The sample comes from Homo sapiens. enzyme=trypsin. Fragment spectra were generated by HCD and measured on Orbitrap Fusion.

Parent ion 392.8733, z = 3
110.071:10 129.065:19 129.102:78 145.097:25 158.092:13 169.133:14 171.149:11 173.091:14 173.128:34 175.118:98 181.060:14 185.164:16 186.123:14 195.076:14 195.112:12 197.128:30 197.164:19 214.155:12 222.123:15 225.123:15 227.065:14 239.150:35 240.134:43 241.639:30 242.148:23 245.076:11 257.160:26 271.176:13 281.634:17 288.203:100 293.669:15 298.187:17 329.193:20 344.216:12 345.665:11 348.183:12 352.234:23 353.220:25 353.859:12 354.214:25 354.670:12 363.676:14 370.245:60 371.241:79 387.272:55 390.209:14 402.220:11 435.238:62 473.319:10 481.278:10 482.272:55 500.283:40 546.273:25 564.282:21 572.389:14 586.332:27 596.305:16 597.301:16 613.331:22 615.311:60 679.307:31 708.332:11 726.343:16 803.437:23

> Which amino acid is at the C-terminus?
Arginine (R).

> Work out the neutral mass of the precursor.
1175.598 Da, from (m/z − 1.00728) × 3.

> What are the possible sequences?
KQLQDEM[Oxidation]LR - 99%

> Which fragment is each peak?
158.09 y1-NH3; 175.12 y1; 239.15 b2-H2O; 240.13 b2-NH3; 257.16 b2; 271.18 y2-NH3; 288.20 y2; 352.23 b3-H2O; 353.22 b3-NH3; 370.25 b3; 371.24 y3-CH4SO; 435.24 y3; 481.28 b4-NH3; 500.28 y4-CH4SO; 546.27 y4-H2O; 564.28 y4; 596.31 b5-NH3; 613.33 b5; 615.31 y5-CH4SO; 679.31 y5